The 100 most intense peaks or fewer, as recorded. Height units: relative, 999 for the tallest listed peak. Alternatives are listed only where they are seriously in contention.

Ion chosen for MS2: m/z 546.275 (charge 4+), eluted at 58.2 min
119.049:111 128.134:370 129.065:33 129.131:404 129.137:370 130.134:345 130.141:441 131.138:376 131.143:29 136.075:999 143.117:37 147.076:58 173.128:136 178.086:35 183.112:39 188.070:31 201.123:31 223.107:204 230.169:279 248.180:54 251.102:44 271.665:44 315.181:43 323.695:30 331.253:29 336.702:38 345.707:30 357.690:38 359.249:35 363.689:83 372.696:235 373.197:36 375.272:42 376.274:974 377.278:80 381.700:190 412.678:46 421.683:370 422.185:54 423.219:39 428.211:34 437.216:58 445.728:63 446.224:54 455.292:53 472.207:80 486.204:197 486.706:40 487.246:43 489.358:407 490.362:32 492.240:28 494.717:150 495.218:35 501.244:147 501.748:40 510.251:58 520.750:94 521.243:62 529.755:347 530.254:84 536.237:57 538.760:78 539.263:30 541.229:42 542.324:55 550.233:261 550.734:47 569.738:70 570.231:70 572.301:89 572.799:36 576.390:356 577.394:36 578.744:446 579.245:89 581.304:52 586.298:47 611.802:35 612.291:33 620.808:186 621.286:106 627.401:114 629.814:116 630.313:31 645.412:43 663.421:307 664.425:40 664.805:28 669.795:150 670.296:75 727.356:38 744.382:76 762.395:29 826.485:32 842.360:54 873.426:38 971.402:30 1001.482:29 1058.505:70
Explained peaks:
y1+ +K[TMT6plex]	376.27
y2+ +L	489.36
y3+ +S	576.39
y4+ +S	663.42
y5+ +Y	826.49
b5+	842.36
b5++	421.68
b6+ +E	971.40
b6++	486.20
b7++ +Q	550.23
b8++ +G	578.74
y1-NH3+	359.25
y4-H2O+	645.41
b2-H3PO4+	455.29
b2-NH3+	536.24
b3-H3PO4++	271.67
b4-H3PO4++	315.18
b5-H3PO4+	744.38
b5-H3PO4++	372.70
b5-H2O++	412.68
b6-H3PO4+	873.43
b6-H3PO4++	437.22
b7-H3PO4+	1001.48
b7-H3PO4++	501.24
b7-H2O++	541.23
b8-H3PO4+	1058.51
b8-H3PO4++	529.76
b8-H2O++	569.74
b8-NH3++	570.23
b9-H3PO4++	586.30
b10-H3PO4++	629.81
b10-H2O++	669.80
internal LS-CO	173.13
internal LS-H2O	183.11
internal LS	201.12
internal SY-CO	223.11
internal SY	251.10
internal EQGL	428.21
immonium Y	136.08
cleaved tag	230.17
reporter	128.13
reporter	129.13
reporter	129.14
reporter	130.13
reporter	130.14
reporter	131.14
reporter	131.14
b5-H3PO4++ isotope	373.20
y1+ isotope	377.28
b5++ isotope	422.19
b6++ isotope	486.71
y2+ isotope	490.36
b7-H3PO4++ isotope	501.75
b8-H3PO4++ isotope	530.25
b7++ isotope	550.73
y3+ isotope	577.39
b8++ isotope	579.25
b10-H3PO4++ isotope	630.31
y4+ isotope	664.43
b10-H2O++ isotope	670.30
Call: [TMT6plex]-RS[Phospho]SSDEQGLSYSSLK[TMT6plex] - likely or [TMT6plex]-RSS[Phospho]SDEQGLSYSSLK[TMT6plex] - long shot
Species: Homo sapiens
Neutral mass: 2181.071 Da

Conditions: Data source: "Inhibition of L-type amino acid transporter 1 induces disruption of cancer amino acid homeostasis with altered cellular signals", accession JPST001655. Species of origin: Homo sapiens. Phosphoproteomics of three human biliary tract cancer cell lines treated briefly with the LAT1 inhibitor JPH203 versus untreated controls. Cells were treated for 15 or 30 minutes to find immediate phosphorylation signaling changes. Recorded for this sample: material: biliary tract cancer cells; strain: KKU-100; time: 30 min; extract: Fe(III)-IMAC phosphopeptide enrichment. Cleaved with trypsin. Acquired on Q Exactive.